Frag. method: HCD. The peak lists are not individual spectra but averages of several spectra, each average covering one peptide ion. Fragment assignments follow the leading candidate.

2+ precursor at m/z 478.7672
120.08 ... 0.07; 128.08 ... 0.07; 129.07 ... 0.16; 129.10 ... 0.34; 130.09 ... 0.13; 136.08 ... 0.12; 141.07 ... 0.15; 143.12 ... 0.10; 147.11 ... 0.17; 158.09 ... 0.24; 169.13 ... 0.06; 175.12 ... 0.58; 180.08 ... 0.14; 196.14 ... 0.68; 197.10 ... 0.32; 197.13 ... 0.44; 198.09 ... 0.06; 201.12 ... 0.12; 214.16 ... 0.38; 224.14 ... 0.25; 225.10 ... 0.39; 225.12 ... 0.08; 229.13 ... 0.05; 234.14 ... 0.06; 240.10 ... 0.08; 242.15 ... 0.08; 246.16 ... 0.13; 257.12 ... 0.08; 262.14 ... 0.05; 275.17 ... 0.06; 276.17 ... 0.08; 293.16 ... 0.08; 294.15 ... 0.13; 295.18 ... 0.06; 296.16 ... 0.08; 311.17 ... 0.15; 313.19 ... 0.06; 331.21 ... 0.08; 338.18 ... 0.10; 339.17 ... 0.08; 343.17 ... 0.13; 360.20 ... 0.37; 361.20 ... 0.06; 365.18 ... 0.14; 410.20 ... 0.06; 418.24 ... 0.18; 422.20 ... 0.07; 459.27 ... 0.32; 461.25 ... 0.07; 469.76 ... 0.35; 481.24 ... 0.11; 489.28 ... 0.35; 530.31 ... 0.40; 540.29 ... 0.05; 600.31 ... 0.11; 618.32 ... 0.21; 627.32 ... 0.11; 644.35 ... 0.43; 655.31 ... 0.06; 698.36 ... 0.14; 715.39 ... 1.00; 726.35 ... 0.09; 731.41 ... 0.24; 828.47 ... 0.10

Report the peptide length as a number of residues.
Residue count: 9.

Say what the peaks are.
y1-17: 158.09
y1: 175.12
a2: 214.16
b2-18: 224.14
b2-17: 225.12
y2-17: 229.13
b2: 242.15
y2: 246.16
int(ANA): 257.12
b3-18: 295.18
b3-17: 296.16
b3: 313.19
y3-17: 343.17
y3: 360.20
y3 iso1: 361.20
b4-17: 410.20
y4: 459.27
precursor-18(2+): 469.76
b5-17: 481.24
y5: 530.31
y6-17: 627.32
y6: 644.35
y7-17: 698.36
y7: 715.39
y8: 828.47

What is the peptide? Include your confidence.
QLANAVNAR - high, 99%

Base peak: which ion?
The signal at m/z 715.39 corresponds to y7, namely the last 7 residues (ANAVNAR), charge 1+.

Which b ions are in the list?
b2 and b3.